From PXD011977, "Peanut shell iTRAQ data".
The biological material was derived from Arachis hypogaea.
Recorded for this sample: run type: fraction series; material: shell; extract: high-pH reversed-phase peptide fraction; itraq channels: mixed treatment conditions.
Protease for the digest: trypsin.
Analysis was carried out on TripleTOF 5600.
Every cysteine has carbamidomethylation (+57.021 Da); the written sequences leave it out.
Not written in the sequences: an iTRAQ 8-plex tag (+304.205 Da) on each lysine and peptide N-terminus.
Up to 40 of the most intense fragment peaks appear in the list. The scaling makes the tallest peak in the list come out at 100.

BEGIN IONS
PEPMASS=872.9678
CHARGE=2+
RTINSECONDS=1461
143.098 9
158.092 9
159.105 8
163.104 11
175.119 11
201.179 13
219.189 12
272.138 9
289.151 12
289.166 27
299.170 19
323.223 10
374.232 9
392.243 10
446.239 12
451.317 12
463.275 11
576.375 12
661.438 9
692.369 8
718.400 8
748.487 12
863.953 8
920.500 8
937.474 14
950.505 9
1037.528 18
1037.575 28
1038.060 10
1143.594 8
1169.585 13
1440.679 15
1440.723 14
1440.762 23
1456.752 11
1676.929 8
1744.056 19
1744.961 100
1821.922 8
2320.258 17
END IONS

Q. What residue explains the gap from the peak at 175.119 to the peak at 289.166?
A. The two peaks differ by 114.047; this matches asparagine (N), residue mass 114.043.

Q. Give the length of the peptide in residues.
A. Residues: 13.

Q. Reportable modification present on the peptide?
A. No, nothing to report.

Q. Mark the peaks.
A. 175.119 is y1 +R, 289.166 is y2 +N, 937.474 is y8, 1169.585 is y10 +MT, 392.243 is b1 +S, 463.275 is b2 +A, 576.375 is b3 +L, 1143.594 is b8, 1456.752 is b11 +VVD, 158.092 is y1-NH3, 272.138 is y2-NH3, 863.953 is p-H2O++

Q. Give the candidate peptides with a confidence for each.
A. SALMTTAYVVDNR
Posterior probability: 99%